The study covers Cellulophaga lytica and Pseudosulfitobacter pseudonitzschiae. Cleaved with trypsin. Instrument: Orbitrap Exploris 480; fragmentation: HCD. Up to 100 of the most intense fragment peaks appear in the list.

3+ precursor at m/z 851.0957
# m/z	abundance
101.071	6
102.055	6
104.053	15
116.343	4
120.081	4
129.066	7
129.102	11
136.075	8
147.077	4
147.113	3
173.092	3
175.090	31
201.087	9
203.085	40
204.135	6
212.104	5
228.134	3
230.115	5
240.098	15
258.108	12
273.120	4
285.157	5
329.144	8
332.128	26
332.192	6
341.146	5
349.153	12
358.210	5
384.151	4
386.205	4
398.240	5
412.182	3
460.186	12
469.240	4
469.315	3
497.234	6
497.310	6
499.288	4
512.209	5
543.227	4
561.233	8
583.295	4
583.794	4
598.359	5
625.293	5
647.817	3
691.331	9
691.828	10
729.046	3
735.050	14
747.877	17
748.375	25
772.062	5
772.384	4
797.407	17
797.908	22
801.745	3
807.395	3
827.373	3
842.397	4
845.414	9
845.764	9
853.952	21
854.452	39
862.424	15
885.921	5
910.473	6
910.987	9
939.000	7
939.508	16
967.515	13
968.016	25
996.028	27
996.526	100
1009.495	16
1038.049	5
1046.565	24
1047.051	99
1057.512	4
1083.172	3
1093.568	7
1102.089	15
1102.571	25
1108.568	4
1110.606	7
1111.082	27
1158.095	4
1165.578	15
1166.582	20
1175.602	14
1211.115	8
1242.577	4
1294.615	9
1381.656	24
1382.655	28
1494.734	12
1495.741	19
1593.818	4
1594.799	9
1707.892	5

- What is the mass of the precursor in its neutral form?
  2550.265 Da, calculated as (m/z − 1.00728) × 3.

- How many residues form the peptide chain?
  Peptide length = 25 residues.

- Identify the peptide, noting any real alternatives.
  MAEQTGGGILVISEGVFGMRGEQGK
Posterior probability: 99%

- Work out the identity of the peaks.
  y1 147.113
y2 204.135
y3 332.192
y8 862.424
y9 1009.495
y10 1108.568
y11 1165.578
y11²⁺ 583.295
y12 1294.615
y12²⁺ 647.817
y13 1381.656
y13²⁺ 691.331
y14 1494.734
y14²⁺ 747.877
y15 1593.818
y15²⁺ 797.407
y16²⁺ 853.952
y18²⁺ 939.000
y19²⁺ 967.515
y20²⁺ 996.028
y21²⁺ 1046.565
b2 203.085
b3 332.128
b4 460.186
b5 561.233
y1-H2O 129.102
y21-NH3²⁺ 1038.049
y23-NH3²⁺ 1166.582
b5-H2O 543.227
b9-H2O 827.373
a2 175.090
prec-NH3³⁺ 845.414
int. GGI 228.134
int. TGGG 273.120
int. GGGI 285.157
int. AEQ 329.144
imm(Q) 101.071
imm(E) 102.055
imm(M) 104.053
imm(F) 120.081
y11²⁺ 13C 583.794
y13²⁺ 13C 691.828
y14²⁺ 13C 748.375
y15²⁺ 13C 797.908
y16²⁺ 13C 854.452
y19²⁺ 13C 968.016
y13 13C 1382.655
y14 13C 1495.741